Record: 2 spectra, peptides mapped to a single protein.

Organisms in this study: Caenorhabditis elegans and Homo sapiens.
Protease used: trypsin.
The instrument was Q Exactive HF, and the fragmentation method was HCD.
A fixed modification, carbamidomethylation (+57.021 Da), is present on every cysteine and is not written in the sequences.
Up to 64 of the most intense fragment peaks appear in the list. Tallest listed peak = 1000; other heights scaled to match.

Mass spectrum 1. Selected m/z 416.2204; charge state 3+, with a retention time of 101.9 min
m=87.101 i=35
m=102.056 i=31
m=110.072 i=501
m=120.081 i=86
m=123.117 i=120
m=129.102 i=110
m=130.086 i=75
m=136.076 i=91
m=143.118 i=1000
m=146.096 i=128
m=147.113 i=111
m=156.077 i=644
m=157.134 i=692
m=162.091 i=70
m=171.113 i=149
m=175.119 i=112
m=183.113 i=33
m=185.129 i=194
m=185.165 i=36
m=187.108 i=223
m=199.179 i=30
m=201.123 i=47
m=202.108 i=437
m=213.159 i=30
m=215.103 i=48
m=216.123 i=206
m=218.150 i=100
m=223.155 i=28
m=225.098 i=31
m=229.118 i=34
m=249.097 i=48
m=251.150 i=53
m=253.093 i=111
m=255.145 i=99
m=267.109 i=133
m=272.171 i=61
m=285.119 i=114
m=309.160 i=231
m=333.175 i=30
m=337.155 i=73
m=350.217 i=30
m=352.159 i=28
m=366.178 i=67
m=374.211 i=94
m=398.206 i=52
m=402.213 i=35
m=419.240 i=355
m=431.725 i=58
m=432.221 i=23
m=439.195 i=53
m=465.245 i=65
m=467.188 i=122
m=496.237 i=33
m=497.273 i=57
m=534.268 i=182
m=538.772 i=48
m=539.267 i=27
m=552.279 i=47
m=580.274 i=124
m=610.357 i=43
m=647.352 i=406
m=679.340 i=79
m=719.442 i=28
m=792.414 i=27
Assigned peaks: 156.077: y1 | 285.119: y2 | 398.206: y3 | 497.273: y4 | 610.357: y5 | 374.211: y6 2+ | 431.725: y7 2+ | 538.772: y9 2+ | 171.113: b2 | 267.109: y2-H2O | 143.118: a2 | 350.217: internal HLV | 352.159: internal VDH | 366.178: internal DHL | 465.245: internal VDHL | 467.188: internal DVDH | 102.056: imm. E | 110.072: imm. H
Interpretation: GLDVDHLVIEH
P(correct): 0.99
Not ruled out: n/a

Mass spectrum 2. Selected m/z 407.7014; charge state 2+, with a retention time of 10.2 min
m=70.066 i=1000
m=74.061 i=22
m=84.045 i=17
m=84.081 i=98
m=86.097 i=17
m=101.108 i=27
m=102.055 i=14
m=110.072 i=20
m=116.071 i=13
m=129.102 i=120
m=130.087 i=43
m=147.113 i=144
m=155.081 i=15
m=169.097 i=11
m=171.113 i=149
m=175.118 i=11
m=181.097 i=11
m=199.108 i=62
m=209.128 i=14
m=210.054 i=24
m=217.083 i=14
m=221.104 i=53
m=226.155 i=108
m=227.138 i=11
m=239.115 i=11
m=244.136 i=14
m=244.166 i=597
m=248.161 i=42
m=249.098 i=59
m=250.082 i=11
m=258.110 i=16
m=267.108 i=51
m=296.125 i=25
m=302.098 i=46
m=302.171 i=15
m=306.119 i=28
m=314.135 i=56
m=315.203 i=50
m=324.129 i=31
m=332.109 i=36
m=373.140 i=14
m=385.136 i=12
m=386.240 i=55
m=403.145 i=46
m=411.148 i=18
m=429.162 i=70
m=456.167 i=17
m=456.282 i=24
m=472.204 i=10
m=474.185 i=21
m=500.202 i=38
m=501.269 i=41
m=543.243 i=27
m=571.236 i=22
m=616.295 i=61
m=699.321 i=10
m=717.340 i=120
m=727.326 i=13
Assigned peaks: 147.113: y1 | 244.166: y2 | 315.203: y3 | 386.240: y4 | 501.269: y5 | 616.295: y6 | 717.340: y7 | 199.108: b2 | 314.135: b3 | 429.162: b4 | 500.202: b5 | 571.236: b6 | 129.102: y1-H2O | 130.087: y1-NH3 | 226.155: y2-H2O | 227.138: y2-NH3 | 181.097: b2-H2O | 296.125: b3-H2O | 411.148: b4-H2O | 171.113: a2 | 472.204: a5 | 543.243: a6 | 169.097: internal AP | 217.083: internal TD | 258.110: internal DAA | 302.098: internal DDA | 332.109: internal TDD | 403.145: internal TDDA | 70.066: imm. P | 74.061: imm. T | 84.081: imm. K-NH3 | 101.108: imm. K
Interpretation: PTDDAAPK
P(correct): 0.99
Not ruled out: n/a

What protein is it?
Large ribosomal subunit protein uL22 (rpl-17, Q9BL19, Caenorhabditis elegans).

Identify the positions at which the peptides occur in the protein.
GLDVDHLVIEH (108-118), PTDDAAPK (162-169).

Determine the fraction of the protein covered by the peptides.
covered=19; length=187 residues; coverage=10%